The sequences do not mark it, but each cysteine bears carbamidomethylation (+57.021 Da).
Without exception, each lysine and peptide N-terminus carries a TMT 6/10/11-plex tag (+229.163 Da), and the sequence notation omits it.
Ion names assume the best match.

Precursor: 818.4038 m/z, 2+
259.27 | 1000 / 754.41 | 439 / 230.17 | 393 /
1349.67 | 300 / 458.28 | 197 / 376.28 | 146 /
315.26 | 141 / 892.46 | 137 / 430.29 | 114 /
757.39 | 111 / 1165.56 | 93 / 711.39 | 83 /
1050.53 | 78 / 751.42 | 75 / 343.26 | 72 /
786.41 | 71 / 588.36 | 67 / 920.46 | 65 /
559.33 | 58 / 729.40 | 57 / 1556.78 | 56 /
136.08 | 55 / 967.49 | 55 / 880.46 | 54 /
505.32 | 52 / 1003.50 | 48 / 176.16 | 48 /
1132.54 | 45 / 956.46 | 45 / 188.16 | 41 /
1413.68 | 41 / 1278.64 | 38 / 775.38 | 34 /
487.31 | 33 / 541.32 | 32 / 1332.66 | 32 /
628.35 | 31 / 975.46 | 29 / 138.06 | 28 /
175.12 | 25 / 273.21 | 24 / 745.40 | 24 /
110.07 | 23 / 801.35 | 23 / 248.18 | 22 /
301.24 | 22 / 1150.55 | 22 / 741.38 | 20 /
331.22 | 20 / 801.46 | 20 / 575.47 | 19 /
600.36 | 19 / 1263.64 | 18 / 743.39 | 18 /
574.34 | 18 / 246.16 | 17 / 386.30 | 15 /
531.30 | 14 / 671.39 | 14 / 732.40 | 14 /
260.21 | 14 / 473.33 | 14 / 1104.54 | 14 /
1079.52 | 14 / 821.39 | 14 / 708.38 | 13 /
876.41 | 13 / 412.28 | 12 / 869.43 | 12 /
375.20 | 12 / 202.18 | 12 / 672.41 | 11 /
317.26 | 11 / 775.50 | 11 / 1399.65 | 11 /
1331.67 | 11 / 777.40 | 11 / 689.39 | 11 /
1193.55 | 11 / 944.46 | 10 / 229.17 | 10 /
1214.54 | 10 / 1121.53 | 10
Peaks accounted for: 376.28 y(1) +K, 505.32 y(2) +E, 944.46 y(5) +EYM[+15.9949], 343.26 b(1) +I, 458.28 b(2) +D, 821.39 b(5) +M[+15.9949]SE, 487.31 y(2)-H2O, 588.36 y(3)-CH4SO, 751.42 y(4)-CH4SO, 880.46 y(5)-CH4SO, 967.49 y(6)-CH4SO, 541.32 b(3)-CH4SO, 628.35 b(4)-CH4SO, 757.39 b(5)-CH4SO, 920.46 b(6)-CH4SO, 315.26 a(1), 430.29 a(2), 786.41 p-CH4SO²⁺, 136.08 Imm-Y, 230.17 tag ion
Ranked matches:
- IDM[+15.9949]SEYM[+15.9949]EK, 80%
- LDM[+15.9949]SEYM[+15.9949]EK, 15%
Precursor neutral mass: 1634.793 Da

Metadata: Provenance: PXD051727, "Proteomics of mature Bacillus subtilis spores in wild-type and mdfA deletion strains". Biological source: Bacillus subtilis PY79. The protease used was trypsin. Instrument: Orbitrap Fusion.